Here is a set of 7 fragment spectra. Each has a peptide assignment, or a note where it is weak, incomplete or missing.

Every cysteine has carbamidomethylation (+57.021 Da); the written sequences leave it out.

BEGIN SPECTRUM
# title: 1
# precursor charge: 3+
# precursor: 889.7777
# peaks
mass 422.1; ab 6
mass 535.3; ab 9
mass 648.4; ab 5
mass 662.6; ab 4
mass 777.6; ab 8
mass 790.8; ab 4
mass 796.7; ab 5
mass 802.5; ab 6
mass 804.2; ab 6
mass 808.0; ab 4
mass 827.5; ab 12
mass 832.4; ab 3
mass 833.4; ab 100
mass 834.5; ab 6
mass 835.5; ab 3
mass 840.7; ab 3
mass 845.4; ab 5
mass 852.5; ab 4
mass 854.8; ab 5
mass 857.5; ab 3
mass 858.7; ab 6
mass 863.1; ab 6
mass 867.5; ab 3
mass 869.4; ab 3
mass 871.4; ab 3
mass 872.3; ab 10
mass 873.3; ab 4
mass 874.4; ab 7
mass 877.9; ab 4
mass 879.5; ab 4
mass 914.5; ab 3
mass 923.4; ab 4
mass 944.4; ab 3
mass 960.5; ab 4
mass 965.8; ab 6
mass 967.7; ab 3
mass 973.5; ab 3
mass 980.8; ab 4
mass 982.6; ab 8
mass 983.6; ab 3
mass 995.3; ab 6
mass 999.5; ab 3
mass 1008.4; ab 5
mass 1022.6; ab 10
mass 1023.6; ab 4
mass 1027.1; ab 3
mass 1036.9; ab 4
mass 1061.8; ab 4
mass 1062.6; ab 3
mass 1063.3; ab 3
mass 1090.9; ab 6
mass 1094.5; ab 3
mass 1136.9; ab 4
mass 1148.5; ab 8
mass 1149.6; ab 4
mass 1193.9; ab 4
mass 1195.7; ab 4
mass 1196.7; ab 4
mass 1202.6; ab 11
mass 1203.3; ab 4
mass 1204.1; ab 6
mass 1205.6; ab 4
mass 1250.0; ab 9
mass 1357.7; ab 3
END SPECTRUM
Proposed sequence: not identified

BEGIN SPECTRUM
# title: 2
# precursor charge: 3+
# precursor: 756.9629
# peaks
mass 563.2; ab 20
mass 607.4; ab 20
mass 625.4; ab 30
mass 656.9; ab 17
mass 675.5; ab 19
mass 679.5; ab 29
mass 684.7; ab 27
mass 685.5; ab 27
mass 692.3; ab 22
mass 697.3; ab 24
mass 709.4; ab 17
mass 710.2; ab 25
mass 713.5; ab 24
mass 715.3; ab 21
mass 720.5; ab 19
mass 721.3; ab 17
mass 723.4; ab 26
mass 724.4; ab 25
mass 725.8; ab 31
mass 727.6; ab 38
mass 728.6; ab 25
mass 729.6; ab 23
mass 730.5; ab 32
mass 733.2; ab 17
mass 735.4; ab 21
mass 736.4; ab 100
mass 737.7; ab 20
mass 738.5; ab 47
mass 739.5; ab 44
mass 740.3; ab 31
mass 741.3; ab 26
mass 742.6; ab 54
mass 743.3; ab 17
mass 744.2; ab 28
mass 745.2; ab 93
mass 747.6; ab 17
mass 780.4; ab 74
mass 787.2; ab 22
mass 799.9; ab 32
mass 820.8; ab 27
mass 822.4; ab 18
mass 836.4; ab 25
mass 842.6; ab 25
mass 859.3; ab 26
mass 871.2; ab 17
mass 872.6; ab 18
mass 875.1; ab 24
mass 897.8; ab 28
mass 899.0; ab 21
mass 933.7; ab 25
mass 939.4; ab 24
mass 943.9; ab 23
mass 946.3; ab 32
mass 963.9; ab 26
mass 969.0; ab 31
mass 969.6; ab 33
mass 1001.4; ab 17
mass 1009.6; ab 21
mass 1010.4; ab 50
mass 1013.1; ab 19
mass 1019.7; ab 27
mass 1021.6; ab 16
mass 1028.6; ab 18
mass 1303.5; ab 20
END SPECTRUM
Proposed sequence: not identified

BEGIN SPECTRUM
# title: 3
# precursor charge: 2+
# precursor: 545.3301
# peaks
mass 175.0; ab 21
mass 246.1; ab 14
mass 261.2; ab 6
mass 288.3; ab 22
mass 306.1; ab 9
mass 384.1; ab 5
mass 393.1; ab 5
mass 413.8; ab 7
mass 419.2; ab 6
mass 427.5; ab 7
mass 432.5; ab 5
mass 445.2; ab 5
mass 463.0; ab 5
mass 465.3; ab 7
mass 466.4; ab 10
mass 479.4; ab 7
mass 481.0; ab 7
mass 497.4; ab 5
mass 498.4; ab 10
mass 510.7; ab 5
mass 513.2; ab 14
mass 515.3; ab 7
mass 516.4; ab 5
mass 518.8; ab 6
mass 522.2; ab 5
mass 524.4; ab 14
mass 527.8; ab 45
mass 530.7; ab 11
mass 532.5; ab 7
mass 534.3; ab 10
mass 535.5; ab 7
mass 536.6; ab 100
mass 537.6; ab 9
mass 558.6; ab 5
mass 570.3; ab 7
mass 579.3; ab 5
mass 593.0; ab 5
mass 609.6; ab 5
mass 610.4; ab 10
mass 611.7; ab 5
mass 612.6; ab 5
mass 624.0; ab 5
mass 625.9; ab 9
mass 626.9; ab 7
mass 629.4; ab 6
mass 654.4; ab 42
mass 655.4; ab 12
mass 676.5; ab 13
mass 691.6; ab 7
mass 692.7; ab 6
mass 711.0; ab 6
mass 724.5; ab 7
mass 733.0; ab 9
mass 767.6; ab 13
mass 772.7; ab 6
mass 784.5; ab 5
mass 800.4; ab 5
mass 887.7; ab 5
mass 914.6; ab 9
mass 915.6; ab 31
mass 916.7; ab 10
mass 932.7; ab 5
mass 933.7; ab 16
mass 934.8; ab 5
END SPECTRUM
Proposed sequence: (ac)-ISQKRFLR
Estimated confidence: possible
Next best: ASFLLNLRR, unlikely
Ions assigned for the leading candidate: y1 at 175.0 | y2 at 288.3 | precursor-H2O^2 at 536.6 | b6-H2O at 784.5 | b7 at 915.6 | b7+i at 916.7

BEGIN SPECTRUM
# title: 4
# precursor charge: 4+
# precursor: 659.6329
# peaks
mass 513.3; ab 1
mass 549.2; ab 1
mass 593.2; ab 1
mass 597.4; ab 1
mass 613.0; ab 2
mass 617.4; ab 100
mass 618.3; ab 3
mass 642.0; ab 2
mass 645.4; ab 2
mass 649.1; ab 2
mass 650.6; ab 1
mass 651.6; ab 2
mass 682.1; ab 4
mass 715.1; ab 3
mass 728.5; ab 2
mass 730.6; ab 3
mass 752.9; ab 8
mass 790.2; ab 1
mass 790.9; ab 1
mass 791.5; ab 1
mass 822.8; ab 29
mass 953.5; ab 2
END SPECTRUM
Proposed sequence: not identified

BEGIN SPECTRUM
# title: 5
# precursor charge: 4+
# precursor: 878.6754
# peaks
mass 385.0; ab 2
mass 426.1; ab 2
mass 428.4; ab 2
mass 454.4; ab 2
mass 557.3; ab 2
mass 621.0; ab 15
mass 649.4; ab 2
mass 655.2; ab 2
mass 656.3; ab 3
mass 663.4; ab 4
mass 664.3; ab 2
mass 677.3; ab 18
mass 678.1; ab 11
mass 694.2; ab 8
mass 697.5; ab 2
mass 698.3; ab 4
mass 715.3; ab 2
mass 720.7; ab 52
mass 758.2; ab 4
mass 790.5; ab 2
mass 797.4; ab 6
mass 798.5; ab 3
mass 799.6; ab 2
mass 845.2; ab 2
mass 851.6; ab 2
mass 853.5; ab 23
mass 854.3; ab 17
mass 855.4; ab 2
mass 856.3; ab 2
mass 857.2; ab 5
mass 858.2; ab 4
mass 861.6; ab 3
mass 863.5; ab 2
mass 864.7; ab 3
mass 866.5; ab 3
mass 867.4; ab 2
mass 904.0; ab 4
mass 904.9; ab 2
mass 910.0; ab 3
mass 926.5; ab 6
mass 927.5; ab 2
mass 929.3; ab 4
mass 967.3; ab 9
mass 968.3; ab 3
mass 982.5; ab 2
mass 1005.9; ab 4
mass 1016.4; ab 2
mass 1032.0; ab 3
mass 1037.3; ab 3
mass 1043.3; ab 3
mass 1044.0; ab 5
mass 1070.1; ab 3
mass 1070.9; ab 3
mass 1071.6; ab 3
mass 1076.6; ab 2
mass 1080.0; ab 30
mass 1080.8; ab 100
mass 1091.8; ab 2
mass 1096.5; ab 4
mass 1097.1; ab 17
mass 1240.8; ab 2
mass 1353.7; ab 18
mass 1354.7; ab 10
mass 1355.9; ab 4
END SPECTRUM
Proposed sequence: unidentified

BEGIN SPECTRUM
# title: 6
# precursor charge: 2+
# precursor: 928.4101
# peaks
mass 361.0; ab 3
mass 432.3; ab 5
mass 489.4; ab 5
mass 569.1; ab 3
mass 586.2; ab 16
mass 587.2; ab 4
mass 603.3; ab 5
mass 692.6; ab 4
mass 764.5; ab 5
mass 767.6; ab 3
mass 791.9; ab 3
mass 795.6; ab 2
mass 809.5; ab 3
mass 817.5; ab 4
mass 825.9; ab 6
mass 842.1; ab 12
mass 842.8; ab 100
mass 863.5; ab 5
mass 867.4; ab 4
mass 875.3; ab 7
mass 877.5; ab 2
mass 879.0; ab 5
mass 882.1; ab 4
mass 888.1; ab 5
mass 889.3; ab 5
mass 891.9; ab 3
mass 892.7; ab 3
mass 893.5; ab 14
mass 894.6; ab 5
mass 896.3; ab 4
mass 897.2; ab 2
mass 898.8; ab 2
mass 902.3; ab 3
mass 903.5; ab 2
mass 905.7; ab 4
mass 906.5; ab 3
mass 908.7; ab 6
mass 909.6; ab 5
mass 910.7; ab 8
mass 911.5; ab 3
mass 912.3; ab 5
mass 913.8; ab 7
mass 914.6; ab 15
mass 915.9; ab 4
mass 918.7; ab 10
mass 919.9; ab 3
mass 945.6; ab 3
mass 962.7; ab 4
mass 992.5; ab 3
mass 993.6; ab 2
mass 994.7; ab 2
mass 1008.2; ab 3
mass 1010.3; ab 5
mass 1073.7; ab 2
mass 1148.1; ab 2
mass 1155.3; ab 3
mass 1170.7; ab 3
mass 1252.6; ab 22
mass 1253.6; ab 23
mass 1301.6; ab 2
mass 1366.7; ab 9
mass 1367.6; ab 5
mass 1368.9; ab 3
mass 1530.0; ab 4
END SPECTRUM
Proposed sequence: GNPGYNPYVECQDSVR picked at isotope +1
Estimated confidence: confident
Explained intensity: 46% | Protein: Lipolysis-stimulated lipoprotein receptor (Lsr, Q99KG5) | Protein positions: 103-118 | Protein's organism: Mus musculus
Ions assigned: b5 at 489.4 | b6-NH3 at 586.2 | b6-NH3+i at 587.2 | b6 at 603.3 | y6 at 764.5 | y14^2 at 842.8 | b8 at 863.5 | y7 at 893.5 | y7+i at 894.6 | y8 at 992.5 | y8+i at 993.6 | y10 at 1252.6 | y11 at 1366.7 | y11+i at 1367.6

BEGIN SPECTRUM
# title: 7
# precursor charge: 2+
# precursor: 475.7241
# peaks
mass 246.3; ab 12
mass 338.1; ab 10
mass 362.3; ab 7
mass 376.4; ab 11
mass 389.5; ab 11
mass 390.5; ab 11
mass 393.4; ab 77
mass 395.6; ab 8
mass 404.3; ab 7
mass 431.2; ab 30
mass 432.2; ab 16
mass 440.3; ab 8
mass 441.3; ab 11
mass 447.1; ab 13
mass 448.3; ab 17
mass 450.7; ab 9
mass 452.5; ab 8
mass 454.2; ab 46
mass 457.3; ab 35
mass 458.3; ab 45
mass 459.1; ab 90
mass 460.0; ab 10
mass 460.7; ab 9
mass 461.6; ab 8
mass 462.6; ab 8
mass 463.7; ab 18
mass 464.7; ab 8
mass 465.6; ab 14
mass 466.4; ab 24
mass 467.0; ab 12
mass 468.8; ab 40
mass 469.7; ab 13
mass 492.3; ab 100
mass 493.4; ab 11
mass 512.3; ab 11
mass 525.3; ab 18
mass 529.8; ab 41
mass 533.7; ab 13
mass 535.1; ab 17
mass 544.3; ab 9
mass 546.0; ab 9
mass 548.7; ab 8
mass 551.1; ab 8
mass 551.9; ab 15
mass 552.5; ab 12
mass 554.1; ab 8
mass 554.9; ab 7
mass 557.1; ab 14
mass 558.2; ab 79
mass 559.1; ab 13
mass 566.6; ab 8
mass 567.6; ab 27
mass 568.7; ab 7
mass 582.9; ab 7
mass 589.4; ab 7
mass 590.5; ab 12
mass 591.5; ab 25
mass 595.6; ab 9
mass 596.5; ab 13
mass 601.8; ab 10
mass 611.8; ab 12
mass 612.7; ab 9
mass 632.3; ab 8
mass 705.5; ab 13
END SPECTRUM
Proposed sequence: (-nh3)-CSDIVFAR
Estimated confidence: probable
Explained intensity: 34% | Protein: Programmed cell death 6-interacting protein (Pdcd6ip, Q9WU78) | Protein positions: 691-698 | Protein's organism: Mus musculus
Ions assigned: y2 at 246.3 | y3 at 393.4 | y7^2 at 404.3 | b4 at 459.1 | b4+i at 460.0 | precursor-H2O^2 at 467.0 | y4 at 492.3 | y4+i at 493.4 | b5 at 558.2 | b5+i at 559.1

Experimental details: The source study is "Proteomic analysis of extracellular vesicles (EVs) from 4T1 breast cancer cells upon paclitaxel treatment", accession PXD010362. Organism(s): Mus musculus. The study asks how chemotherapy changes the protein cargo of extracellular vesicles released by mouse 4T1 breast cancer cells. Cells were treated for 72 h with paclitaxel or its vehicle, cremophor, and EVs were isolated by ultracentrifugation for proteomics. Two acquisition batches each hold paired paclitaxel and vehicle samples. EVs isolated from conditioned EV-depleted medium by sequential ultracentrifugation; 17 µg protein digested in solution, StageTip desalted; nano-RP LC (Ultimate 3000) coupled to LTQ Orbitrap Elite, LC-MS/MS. Tandem mass spectra were obtained on LTQ Orbitrap Elite. Low-resolution MS/MS; allow 0.5 m/z on fragment masses.